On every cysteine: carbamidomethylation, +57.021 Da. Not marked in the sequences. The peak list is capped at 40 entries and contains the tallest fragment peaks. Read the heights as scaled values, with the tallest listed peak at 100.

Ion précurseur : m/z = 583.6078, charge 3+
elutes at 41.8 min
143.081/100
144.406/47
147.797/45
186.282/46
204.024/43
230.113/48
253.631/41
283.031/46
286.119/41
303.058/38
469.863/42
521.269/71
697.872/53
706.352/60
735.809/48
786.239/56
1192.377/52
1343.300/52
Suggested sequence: AASPEGTQETANAWTSK, very likely, 90%
Modifications: none
Formula: C73H113N21O29
Precursor error: +0.2 ppm
Matched intensity: 30%
Bonds covered: 4 of 16
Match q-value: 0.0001
Organism: Sparus aurata
Neutral mass: 1747.802 Da
Labelled peaks: y4+ at 521.269 | y6+ +NA at 706.352 | b2+ +AA at 143.081 | b3+ +S at 230.113

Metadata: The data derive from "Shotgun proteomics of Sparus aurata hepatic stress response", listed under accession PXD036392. Sample source (organism): Sparus aurata. Recorded for this sample: material: liver; trial: overcrowding; time: 54 days. The digestion used trypsin. Data were collected on Q Exactive.